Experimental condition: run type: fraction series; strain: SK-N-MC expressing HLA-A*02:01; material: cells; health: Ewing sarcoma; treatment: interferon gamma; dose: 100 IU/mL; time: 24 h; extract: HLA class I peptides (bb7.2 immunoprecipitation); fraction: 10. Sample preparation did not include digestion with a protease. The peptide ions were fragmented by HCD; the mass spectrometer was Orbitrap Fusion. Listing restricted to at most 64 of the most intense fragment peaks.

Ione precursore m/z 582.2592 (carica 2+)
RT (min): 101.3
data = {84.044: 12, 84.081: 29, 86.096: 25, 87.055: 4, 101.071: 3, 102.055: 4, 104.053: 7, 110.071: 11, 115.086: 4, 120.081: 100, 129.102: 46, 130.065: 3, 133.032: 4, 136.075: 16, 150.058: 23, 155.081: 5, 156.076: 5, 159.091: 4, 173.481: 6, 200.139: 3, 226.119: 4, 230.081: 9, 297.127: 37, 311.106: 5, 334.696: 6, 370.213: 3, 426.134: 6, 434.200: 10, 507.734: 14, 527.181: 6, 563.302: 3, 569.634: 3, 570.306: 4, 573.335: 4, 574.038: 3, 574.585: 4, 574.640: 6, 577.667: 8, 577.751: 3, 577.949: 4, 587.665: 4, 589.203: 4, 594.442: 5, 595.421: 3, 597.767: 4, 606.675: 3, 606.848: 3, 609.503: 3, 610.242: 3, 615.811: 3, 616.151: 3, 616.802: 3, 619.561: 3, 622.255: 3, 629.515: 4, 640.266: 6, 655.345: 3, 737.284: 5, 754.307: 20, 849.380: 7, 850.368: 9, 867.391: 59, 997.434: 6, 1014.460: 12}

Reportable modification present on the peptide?
Yes (oxidation on M2).

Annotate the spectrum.
y1 +M = 150.058; y2 +F = 297.127; b2 +YM(ox) = 311.106; b3 +D = 426.134; b4 +T = 527.181; b5 +L = 640.266; b6 +N = 754.307; b7 +I = 867.391; b8 +F = 1014.460; b5-H2O = 622.255; b6-NH3 = 737.284; b7-H2O = 849.380; b7-NH3 = 850.368; b8-NH3 = 997.434; Imm-L/I = 86.096; Imm-N = 87.055; Imm-M = 104.053; Imm-F = 120.081; Imm-Y = 136.075

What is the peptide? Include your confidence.
YM(ox)DTLNIFM
Estimated confidence: 0.99

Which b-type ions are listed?
b2, b3, b4, b5, b6, b7 and b8.

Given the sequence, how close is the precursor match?
Against the calculated m/z of 582.2592, the error is 0.0 ppm.

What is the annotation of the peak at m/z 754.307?
m/z 754.307, ion b6, the first 6 residues (YMDTLN), charge 1+.

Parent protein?
Growth hormone-inducible transmembrane protein (GHITM, Q9H3K2), residues 323 to 331.